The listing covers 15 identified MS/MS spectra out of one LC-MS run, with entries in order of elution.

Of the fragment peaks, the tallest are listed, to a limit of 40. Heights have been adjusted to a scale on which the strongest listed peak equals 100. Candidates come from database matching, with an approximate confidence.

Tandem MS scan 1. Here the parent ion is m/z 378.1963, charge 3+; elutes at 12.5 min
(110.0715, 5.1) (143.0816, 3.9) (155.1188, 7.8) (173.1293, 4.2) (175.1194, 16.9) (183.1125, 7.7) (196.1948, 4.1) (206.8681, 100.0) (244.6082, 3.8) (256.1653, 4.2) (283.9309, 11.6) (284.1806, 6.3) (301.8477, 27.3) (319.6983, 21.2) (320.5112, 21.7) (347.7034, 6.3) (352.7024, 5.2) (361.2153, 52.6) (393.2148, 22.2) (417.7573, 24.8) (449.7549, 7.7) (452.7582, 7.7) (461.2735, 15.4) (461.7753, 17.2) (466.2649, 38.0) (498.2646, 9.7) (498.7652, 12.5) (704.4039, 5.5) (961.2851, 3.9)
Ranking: {"M(+15.99)SIM(+15.99)AHRVR": 0.99}
Chemical formula: C45H81N17O13S2
Cleavages seen: 5 of 8
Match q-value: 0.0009
Peak assignments: imm. H 110.0715 | y1 175.1194 | y4²⁺ 284.1806 | y5²⁺ 319.6983 | y6-CH4SO²⁺ 361.2153 | y6²⁺ 393.2148 | y7-CH4SO²⁺ 417.7573 | y7²⁺ 449.7549

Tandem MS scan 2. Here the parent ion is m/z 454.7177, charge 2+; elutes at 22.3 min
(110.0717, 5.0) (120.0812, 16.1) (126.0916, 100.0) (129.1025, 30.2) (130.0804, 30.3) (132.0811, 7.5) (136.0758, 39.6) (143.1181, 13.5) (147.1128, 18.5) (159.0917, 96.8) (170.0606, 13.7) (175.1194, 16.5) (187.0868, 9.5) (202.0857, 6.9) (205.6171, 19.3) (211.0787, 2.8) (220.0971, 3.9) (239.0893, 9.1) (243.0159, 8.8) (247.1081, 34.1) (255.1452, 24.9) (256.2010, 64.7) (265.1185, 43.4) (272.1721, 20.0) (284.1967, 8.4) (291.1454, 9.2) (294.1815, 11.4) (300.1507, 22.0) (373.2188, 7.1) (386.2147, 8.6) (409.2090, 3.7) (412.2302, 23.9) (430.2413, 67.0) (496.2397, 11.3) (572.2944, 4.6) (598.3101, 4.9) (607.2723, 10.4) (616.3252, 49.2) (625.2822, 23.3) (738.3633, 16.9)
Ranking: {"EYWGTPR": 0.99}
Chemical formula: C42H57N11O12
Cleavages seen: 5 of 6
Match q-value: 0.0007
Peak assignments: imm. Y 136.0758 | imm. W 159.0917 | y1 175.1194 | y2-NH3 255.1452 | a2 265.1185 | y2 272.1721 | y5-NH3²⁺ 300.1507 | y3 373.2188 | y4-H2O 412.2302 | y4 430.2413 | y5-H2O 598.3101 | y5 616.3252

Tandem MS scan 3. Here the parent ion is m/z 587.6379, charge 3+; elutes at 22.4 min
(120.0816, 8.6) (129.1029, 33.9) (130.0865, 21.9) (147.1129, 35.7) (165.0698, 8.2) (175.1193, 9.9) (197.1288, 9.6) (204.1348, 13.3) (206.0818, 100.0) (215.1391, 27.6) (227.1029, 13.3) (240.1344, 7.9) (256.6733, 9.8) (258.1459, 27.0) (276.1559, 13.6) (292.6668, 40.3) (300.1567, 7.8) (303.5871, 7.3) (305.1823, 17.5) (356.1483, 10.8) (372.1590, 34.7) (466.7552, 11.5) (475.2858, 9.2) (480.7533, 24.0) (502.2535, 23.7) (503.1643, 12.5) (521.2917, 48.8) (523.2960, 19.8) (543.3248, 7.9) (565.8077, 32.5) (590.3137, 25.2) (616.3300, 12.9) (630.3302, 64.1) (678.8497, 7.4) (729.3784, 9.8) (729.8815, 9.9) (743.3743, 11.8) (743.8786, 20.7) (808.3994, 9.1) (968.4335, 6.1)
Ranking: {"GRRVDGTAFIGEPEEK": 0.90}
Chemical formula: C75H121N23O26
Cleavages seen: 7 of 15
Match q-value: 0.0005
Peak assignments: imm. F 120.0816 | y1-H2O 129.1029 | y1-NH3 130.0865 | y1 147.1129 | y2-H2O 258.1459 | y2 276.1559 | b5²⁺ 292.6668 | int(IGE) 300.1567 | int(EPE) 356.1483 | b9²⁺ 480.7533 | y4 502.2535 | b11²⁺ 565.8077 | b12²⁺ 630.3302 | b13²⁺ 678.8497 | b14²⁺ 743.3743 | b14²⁺ 13C 743.8786

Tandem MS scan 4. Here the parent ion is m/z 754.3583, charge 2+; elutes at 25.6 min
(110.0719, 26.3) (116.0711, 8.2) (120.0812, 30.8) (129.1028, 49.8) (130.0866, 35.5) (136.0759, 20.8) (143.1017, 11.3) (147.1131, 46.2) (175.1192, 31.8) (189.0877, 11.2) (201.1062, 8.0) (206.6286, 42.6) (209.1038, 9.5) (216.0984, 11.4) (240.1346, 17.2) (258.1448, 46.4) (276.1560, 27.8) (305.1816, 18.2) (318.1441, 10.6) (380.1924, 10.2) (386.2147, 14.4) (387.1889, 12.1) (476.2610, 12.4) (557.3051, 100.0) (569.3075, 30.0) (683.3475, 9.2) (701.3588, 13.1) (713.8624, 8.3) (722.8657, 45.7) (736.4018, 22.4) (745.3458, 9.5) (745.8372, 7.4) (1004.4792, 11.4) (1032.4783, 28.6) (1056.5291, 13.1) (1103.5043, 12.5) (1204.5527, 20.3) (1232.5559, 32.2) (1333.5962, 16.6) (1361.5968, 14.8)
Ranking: {"STFFRTYEAEEK": 0.90}
Chemical formula: C68H98N16O23
Cleavages seen: 5 of 11
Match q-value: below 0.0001
Peak assignments: imm. F 120.0812 | y1-H2O 129.1028 | y1-NH3 130.0866 | imm. Y 136.0759 | y1 147.1131 | b2 189.0877 | y2-H2O 258.1448 | y2 276.1560 | b3-H2O 318.1441 | y3-H2O 387.1889 | p-H2O²⁺ 745.3458 | p-NH3²⁺ 745.8372 | a8 1004.4792 | b8 1032.4783 | b9 1103.5043 | b10 1232.5559 | b11 1361.5968

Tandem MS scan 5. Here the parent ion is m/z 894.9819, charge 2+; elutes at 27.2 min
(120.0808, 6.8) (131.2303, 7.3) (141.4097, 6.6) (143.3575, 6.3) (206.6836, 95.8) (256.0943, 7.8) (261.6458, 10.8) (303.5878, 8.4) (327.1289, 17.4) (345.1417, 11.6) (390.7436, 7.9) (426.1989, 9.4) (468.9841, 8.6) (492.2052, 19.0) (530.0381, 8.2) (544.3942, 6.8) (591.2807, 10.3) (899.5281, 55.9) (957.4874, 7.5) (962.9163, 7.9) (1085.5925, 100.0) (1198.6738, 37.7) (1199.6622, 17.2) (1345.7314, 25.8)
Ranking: {"VDGTAFIGEPEEKLRK": 0.90}
Chemical formula: C79H129N21O26
Cleavages seen: 5 of 15
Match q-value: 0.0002
Peak assignments: imm. F 120.0808 | int(DGTA) 345.1417 | b5-H2O 426.1989 | y4 544.3942 | b6 591.2807 | y7 899.5281 | y9 1085.5925 | y10 1198.6738 | y11 1345.7314

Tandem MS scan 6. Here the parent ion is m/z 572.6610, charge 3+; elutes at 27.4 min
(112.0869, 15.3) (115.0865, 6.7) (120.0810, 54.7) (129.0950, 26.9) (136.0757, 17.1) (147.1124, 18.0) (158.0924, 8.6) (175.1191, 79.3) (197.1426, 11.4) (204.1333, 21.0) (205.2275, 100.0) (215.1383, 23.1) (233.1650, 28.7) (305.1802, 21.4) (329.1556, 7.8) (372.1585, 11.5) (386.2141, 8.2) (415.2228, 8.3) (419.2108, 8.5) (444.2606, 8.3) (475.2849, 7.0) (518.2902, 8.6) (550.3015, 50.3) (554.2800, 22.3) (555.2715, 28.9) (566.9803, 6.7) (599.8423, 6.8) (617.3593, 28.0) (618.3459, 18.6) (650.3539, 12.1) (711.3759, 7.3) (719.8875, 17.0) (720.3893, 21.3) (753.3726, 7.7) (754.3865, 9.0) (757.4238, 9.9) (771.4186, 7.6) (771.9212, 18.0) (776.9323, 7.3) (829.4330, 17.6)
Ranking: {"FIRNSIRPDVLTER": 0.90}
Chemical formula: C75H126N24O22
Cleavages seen: 6 of 13
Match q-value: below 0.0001
Peak assignments: imm. R-NH3 112.0869 | imm. F 120.0810 | y1-NH3 158.0924 | y1 175.1191 | int(LT) 215.1383 | a2 233.1650 | y7²⁺ 415.2228 | b7²⁺ 444.2606 | y4 518.2902 | b9²⁺ 550.3015 | p-NH3³⁺ 566.9803 | b10²⁺ 599.8423 | y5 617.3593 | b5 618.3459 | y11²⁺ 650.3539 | y12-NH3²⁺ 719.8875 | y12-NH3²⁺ 13C 720.3893 | b13²⁺ 771.4186 | y7 829.4330

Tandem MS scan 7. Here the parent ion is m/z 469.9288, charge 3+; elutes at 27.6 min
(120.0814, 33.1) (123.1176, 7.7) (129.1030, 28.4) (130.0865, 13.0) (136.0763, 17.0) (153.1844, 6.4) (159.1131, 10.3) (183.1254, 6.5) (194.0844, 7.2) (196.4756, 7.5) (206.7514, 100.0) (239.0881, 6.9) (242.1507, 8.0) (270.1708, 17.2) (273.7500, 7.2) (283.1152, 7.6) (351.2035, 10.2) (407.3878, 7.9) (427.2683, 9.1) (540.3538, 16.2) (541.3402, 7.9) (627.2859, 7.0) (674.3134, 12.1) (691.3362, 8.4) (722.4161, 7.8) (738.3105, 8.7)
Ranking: {"KVAQILQEM(+15.99)GFK": 0.90}
Chemical formula: C63H106N16O18S
Cleavages seen: 4 of 11
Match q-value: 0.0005
Peak assignments: imm. F 120.0814 | y1-H2O 129.1030 | y1-NH3 130.0865 | y3 351.2035 | b4 427.2683 | b5 540.3538 | y5 627.2859 | y6-CH4SO 691.3362 | y6-NH3 738.3105

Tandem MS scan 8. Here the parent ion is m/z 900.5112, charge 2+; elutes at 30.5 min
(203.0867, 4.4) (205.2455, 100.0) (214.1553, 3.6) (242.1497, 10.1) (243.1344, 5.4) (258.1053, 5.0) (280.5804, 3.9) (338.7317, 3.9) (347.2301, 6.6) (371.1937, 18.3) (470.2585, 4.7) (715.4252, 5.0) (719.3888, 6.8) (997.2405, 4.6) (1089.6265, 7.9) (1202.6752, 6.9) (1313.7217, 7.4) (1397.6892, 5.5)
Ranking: {"AGIEVQILEKKEDSIK": 0.90}
Chemical formula: C79H138N20O27
Cleavages seen: 7 of 15
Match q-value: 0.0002
Peak assignments: a3 214.1553 | b3 242.1497 | y3 347.2301 | b4 371.1937 | b5 470.2585 | y12²⁺ 715.4252 | y6 719.3888 | y9 1089.6265 | y10 1202.6752 | y11-NH3 1313.7217

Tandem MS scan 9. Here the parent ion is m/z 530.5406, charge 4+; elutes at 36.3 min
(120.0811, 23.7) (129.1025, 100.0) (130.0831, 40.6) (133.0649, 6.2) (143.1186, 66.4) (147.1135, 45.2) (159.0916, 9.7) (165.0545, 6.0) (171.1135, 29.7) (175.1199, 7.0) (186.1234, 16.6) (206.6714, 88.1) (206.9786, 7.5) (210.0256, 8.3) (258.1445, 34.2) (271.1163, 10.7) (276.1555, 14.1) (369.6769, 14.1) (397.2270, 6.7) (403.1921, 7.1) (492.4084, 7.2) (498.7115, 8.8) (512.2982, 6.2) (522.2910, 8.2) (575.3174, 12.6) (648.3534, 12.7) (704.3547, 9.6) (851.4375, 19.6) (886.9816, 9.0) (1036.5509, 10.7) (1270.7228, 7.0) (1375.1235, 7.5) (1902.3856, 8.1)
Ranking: {"IGLTM(+15.99)RQPGLGKFEWIEK": 0.90}
Chemical formula: C97H155N25O26S
Cleavages seen: 7 of 17
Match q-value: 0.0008
Peak assignments: imm. F 120.0811 | y1-H2O 129.1025 | a2 143.1186 | y1 147.1135 | imm. W 159.0916 | b2 171.1135 | int(GK) 186.1234 | y2-H2O 258.1445 | y2 276.1555 | y4 575.3174 | y5 704.3547 | y6 851.4375 | y8 1036.5509

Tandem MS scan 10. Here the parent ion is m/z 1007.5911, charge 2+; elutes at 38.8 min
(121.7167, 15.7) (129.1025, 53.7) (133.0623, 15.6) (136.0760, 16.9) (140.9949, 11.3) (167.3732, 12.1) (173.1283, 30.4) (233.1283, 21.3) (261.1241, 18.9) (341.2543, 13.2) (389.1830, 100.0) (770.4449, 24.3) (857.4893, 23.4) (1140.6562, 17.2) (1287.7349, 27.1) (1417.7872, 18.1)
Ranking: {"KVIGSIEFGILSPQEIRK": 0.90}
Chemical formula: C92H156N24O26
Cleavages seen: 5 of 17
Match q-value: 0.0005
Peak assignments: y1-H2O 129.1025 | b3 341.2543 | y6 770.4449 | y7 857.4893 | y10 1140.6562 | y11 1287.7349

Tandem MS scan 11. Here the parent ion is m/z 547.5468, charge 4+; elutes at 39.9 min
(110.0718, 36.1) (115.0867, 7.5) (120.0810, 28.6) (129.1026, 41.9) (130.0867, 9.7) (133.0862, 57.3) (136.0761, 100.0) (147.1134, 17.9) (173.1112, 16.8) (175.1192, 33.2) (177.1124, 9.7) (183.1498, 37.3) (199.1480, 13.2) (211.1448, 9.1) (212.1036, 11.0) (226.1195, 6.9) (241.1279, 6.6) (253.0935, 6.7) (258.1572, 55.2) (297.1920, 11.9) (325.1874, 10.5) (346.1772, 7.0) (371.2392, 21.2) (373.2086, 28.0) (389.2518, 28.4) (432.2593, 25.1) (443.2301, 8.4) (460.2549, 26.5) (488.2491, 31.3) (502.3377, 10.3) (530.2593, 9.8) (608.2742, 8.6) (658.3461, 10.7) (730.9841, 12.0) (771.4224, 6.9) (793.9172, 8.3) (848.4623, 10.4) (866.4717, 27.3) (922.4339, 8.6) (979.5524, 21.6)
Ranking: {"YGGPIIGGIQDHISGGYLLTR": 0.90}
Chemical formula: C99H155N27O29
Cleavages seen: 8 of 20
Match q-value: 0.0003
Peak assignments: imm. H 110.0718 | imm. Y 136.0761 | y1 175.1192 | int(PI-CO) 183.1498 | int(PI) 211.1448 | int(GGP) 212.1036 | int(DH) 253.0935 | y2-H2O 258.1572 | int(GGPI) 325.1874 | y3-H2O 371.2392 | y3 389.2518 | a5 460.2549 | b5 488.2491 | y4 502.3377 | b7 658.3461 | y15²⁺ 793.9172 | y8-H2O 848.4623 | y8 866.4717 | y9 979.5524

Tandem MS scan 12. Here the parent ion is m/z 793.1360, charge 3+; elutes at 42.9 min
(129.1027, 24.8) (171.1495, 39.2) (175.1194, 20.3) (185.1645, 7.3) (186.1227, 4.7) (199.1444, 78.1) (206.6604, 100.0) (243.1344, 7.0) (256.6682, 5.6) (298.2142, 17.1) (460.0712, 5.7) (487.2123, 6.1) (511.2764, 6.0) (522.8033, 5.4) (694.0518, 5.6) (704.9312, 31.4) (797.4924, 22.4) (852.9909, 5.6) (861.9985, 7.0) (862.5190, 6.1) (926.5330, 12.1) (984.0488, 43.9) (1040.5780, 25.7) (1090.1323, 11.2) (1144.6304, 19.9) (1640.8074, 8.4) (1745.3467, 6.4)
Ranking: {"VVVIDEEGKPVGILTVGDIIRR": 0.90}
Chemical formula: C106H185N29O32
Cleavages seen: 8 of 21
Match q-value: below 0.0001
Peak assignments: a2 171.1495 | y1 175.1194 | int(GK) 186.1227 | b2 199.1444 | b3 298.2142 | y13²⁺ 704.9312 | y15²⁺ 797.4924 | y16²⁺ 861.9985 | y17²⁺ 926.5330 | y18²⁺ 984.0488 | y19²⁺ 1040.5780 | y20²⁺ 1090.1323

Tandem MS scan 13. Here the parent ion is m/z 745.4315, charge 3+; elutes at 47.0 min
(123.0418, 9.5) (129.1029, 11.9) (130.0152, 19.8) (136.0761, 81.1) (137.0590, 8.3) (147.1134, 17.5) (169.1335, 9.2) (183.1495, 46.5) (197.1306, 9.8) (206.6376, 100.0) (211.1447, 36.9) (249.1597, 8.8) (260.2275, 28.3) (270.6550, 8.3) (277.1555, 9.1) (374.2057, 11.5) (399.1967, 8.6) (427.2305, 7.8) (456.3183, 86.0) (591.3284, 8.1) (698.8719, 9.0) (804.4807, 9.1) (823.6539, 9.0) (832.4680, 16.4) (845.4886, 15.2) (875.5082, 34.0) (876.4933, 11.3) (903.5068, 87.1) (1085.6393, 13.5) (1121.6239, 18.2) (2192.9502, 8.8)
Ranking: {"IRNLTYAAPLYLEM(+15.99)IPVIK": 0.90}
Chemical formula: C105H172N24O27S
Cleavages seen: 7 of 18
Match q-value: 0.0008
Peak assignments: y1-H2O 129.1029 | imm. Y 136.0761 | y1 147.1134 | int(PV-CO) 169.1335 | int(PL-CO) 183.1495 | int(PV) 197.1306 | int(PL) 211.1447 | b4²⁺ 249.1597 | int(LY) 277.1555 | int(PLY) 374.2057 | y4 456.3183 | b7 832.4680 | y7 845.4886 | a8 875.5082 | b8 903.5068 | y9 1121.6239

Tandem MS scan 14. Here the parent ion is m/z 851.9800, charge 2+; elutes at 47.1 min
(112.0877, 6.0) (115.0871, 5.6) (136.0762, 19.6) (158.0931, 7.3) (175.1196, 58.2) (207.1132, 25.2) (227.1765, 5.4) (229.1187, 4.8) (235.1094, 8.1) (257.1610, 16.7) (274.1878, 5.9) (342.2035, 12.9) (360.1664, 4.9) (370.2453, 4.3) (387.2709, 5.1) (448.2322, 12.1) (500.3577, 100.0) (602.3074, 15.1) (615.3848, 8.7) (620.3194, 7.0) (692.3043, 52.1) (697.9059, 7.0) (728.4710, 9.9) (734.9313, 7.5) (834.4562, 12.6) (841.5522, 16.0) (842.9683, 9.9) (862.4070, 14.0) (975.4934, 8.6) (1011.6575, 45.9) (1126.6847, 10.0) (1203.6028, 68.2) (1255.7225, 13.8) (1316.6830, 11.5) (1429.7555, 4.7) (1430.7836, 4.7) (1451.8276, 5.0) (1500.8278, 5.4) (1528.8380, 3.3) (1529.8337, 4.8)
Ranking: {"AYGREDGIILDLIVR": 0.99}
Chemical formula: C76H127N21O23
Cleavages seen: 11 of 14
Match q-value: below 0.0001
Peak assignments: imm. R-NH3 112.0877 | imm. Y 136.0762 | y1-NH3 158.0931 | y1 175.1196 | a2 207.1132 | int(II) 227.1765 | int(LD) 229.1187 | b2 235.1094 | y2-NH3 257.1610 | y2 274.1878 | int(ILD) 342.2035 | y3-NH3 370.2453 | y3 387.2709 | b4 448.2322 | y4 500.3577 | b11²⁺ 602.3074 | y5 615.3848 | b6 692.3043 | y12-NH3²⁺ 697.9059 | y6 728.4710 | y13²⁺ 734.9313 | y7 841.5522 | p-H2O²⁺ 842.9683 | b8 862.4070 | b9 975.4934 | y9 1011.6575 | y10 1126.6847 | b11 1203.6028 | y11 1255.7225 | b12 1316.6830 | b13 1429.7555 | y13-NH3 1451.8276 | b14 1528.8380 | b14 13C 1529.8337

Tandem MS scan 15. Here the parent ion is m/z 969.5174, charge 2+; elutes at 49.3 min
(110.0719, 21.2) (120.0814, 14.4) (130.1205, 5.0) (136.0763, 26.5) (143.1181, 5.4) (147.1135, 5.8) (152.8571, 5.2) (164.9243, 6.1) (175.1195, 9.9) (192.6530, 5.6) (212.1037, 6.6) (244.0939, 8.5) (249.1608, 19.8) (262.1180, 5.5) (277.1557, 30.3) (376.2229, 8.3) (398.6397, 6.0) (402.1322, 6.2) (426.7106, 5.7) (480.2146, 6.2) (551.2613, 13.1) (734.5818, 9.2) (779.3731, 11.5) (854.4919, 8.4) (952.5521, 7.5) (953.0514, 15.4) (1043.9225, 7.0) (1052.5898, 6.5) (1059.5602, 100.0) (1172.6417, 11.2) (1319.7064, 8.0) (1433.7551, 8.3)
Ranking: {"YLVENFLPTSMNAGILR": 0.90}
Chemical formula: C88H140N22O25S
Cleavages seen: 7 of 16
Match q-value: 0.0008
Peak assignments: imm. F 120.0814 | imm. Y 136.0763 | y1 175.1195 | int(EN) 244.0939 | a2 249.1608 | int(NF) 262.1180 | b2 277.1557 | b3 376.2229 | y10 1059.5602 | y11 1172.6417 | y12 1319.7064 | y13 1433.7551

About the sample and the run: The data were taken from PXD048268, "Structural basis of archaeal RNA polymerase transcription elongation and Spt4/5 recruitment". The sample was sourced from Pyrococcus furiosus. His-tag pulldown on MagneHis beads from lysed cells, acetone precipitation, SDS-PAGE with 23 gel slices, in-gel trypsin digestion, C18 nanoLC, Q Exactive HF DDA Top30; Mascot-merged results per lane. Conditions of this sample: material: His-tag affinity eluate from cell lysate; genotype: His-tagged rpoD (RNA polymerase subunit D); treatment: pulldown bait: His-tagged RNA polymerase; time: 12 hours growth; medium: half-strength SME with yeast extract, peptone, pyruvate; setting: 95 °C, anaerobic. Protease used: trypsin. What were the spectra measured on? Q Exactive HF.